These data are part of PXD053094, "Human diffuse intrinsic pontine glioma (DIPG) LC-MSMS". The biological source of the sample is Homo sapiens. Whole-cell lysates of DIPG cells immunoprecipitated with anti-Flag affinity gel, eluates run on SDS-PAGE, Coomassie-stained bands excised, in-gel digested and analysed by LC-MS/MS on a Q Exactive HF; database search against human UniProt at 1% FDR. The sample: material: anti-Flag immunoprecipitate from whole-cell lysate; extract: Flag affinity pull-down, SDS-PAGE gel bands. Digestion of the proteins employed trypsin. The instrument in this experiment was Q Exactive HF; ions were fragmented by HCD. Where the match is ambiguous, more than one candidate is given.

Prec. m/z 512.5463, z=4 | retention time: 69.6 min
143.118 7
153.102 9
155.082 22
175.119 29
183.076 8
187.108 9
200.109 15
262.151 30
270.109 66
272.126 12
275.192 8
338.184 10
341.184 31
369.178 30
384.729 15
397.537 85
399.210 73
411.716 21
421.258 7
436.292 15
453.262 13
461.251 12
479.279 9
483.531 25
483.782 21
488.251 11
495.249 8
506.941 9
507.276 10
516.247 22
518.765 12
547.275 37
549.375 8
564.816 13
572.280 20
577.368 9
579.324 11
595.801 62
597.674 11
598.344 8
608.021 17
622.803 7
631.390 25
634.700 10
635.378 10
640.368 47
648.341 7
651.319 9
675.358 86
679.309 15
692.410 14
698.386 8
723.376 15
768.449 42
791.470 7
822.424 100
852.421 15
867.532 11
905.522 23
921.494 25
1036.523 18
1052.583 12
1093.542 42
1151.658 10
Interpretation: (cam)-APIRPDIVNFVHTNLRK (prob. 35%)
Labelled peaks: 640.368 b11^2, 768.449 y6, 631.390 y5, 608.021 y15^3, 384.729 y6^2, 564.816 y9^2